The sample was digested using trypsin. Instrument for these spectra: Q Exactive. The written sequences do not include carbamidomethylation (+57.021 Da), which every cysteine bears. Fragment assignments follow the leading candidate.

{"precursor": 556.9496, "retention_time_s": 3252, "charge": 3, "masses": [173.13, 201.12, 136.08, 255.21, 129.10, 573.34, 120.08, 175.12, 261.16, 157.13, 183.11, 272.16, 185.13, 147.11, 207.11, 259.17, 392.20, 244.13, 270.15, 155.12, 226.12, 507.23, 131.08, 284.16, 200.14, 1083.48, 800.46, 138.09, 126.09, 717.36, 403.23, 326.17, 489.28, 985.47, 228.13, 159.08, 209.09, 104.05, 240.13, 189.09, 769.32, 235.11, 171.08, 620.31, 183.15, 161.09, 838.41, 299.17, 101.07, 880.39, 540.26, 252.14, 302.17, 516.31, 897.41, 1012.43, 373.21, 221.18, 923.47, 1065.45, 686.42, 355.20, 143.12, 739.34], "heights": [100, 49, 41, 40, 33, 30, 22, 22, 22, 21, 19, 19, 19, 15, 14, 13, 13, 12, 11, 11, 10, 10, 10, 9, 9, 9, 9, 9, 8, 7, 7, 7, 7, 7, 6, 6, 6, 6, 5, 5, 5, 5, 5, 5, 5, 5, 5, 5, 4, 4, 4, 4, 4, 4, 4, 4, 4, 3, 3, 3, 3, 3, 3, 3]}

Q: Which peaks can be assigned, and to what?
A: Imm-Q 101.07 | Imm-Y 136.08 | y1 175.12 | a2 207.11 | b2 235.11 | y3 403.23 | y4 516.31 | y5 573.34 | y6 686.42 | y7 800.46

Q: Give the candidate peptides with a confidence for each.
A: {"AYYDEQVNIGLVER": 0.99}

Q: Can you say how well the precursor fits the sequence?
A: The calculated m/z comes out at 556.9458, for an error of +6.9 ppm.

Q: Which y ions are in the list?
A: y1, y3, y4, y5, y6 and y7.

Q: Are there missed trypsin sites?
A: No missed sites.

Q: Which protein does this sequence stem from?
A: Glycosyl hydrolase family 13 catalytic domain-containing protein (HMPREF9195_02376, A0AA87NNQ5, Treponema medium), residues 710 to 723.